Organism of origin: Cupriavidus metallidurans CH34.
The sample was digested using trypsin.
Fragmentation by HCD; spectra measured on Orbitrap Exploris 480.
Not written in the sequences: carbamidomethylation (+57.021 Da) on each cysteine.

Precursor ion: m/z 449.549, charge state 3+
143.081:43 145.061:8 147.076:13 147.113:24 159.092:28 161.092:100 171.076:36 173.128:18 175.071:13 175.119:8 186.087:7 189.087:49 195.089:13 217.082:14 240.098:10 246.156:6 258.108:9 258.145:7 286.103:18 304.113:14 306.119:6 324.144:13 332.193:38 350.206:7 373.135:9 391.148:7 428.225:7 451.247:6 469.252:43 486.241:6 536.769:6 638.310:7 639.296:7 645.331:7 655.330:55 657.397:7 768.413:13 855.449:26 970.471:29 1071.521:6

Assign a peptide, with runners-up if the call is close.
* TSSTDSIWHGQK: 99%

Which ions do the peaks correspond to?
147.076 = internal SS-CO, 147.113 = y1, 159.092 = imm. W, 161.092 = a2, 171.076 = b2-H2O, 175.071 = internal SS, 186.087 = internal GQ, 189.087 = b2, 195.089 = internal HG, 217.082 = internal TD, 258.108 = b3-H2O, 258.145 = y2-NH3, 286.103 = internal STD-H2O, 304.113 = internal STD, 324.144 = internal WH, 332.193 = y3, 391.148 = internal SSTD, 428.225 = y7 2+, 469.252 = y4, 638.310 = y5-NH3, 655.330 = y5, 768.413 = y6, 855.449 = y7, 970.471 = y8, 1071.521 = y9

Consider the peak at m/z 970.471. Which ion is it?
The ion y8 accounts for m/z 970.471: the last 8 residues (DSIWHGQK), charge 1+.

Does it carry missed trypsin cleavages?
Missed cleavages: none.

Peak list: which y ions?
y1, y3, y4, y5, y6, y7, y8 and y9.